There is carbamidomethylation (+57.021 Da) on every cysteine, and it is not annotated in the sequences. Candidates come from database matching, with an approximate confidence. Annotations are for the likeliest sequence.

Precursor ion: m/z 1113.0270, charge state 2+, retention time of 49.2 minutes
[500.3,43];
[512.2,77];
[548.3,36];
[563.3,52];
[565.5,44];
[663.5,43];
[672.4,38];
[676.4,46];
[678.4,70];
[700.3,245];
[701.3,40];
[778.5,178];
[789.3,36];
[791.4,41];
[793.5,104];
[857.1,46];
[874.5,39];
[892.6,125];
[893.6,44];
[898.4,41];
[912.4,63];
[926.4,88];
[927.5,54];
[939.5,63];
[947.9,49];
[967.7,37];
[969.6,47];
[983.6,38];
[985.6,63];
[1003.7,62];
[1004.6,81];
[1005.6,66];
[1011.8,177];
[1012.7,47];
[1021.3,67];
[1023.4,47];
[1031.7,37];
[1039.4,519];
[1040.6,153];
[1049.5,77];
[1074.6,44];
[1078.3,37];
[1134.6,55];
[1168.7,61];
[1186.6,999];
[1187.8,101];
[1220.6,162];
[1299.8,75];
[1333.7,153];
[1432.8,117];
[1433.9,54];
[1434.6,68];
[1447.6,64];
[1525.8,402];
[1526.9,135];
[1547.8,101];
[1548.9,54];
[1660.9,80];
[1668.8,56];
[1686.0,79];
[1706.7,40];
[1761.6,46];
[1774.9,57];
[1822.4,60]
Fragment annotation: a5 = 512.2 | a6 = 672.4 | b6 = 700.3 | b6 isotope = 701.3 | y7 = 778.5 | a8 = 898.4 | b8 = 926.4 | b8 isotope = 927.5 | b18^2 = 1004.6 | b9 = 1039.4 | b9 isotope = 1040.6 | y11-H2O = 1168.7 | y11 = 1186.6 | y11 isotope = 1187.8 | y12 = 1299.8 | b13 = 1447.6 | y14 = 1525.8 | y14 isotope = 1526.9 | y15-NH3 = 1668.8
Proposed peptide: SDAEHCPELPPVDNSIFVAK
Probability correct: 99%
Calculated monoisotopic mass: 2224.0470 Da
Intensity explained: 54%
Backbone bonds with an ion: 5 of 19
Termini: one end was not made by the enzyme
Residues the ladder does not order: S1-C6, P7-E8, P10-D13, N14-V18, A19-K20

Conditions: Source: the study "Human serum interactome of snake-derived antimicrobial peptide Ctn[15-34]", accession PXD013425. organism=Homo sapiens. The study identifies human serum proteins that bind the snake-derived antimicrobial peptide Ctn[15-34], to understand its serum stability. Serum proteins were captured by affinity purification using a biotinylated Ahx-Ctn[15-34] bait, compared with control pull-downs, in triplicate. Conditions of this sample: material: serum; extract: affinity purification. Digestion enzyme: trypsin. Data were collected with CID fragmentation on LTQ Orbitrap Velos. Low-resolution MS/MS; allow 0.5 m/z on fragment masses.